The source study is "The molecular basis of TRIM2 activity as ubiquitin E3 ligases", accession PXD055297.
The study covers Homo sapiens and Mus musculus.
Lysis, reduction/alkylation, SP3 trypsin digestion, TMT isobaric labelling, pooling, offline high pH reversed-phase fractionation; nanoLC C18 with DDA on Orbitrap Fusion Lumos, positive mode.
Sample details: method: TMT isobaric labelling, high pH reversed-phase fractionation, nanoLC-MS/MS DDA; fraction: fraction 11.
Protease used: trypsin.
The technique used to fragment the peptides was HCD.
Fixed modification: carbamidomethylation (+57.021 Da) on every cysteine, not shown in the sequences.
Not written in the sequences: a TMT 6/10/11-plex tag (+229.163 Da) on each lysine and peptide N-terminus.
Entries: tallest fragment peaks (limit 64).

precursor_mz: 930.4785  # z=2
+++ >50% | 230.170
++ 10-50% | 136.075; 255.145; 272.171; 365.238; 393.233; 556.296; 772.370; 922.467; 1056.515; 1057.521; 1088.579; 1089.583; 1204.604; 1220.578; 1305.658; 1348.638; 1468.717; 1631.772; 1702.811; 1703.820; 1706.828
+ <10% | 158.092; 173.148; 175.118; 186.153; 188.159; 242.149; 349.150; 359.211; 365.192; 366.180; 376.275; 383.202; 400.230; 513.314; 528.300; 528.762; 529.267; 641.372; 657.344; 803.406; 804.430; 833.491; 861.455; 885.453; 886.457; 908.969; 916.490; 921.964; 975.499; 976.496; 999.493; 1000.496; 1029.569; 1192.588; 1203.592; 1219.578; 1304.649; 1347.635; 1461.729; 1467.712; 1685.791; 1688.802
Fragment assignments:
y1: 175.118
y2: 272.171
y3: 400.230
y4: 513.314
y5: 641.372
y6: 804.430
y7: 861.455
y8: 975.499
y9: 1088.579
y11: 1304.649
y12: 1467.712
b1: 393.233
b2: 556.296
b3: 657.344
b4: 772.370
b5: 885.453
b6: 999.493
b7: 1056.515
b8: 1219.578
b9: 1347.635
y1-17: 158.092
y2-17: 255.145
y3-17: 383.202
a1: 365.238
a2: 528.300
parent-17(2+): 921.964
internal-QI: 242.149
internal-GYQ: 349.150
Y immonium: 136.075
intact tag: 230.170
b5+i: 886.457
parent-17(2+)+i: 922.467
y8+i: 976.496
b6+i: 1000.496
b8+i: 1220.578
y11+i: 1305.658
Peptide: YYTDLNGYQIQPR
Assignment confidence: 99%
Chemical formula: C82[13C]4H127N20[15N]O25; Theoretical neutral mass: 1858.9417 Da; Precursor mass error: +0.4 ppm; Matched intensity: 62%; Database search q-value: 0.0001; Species: Mus musculus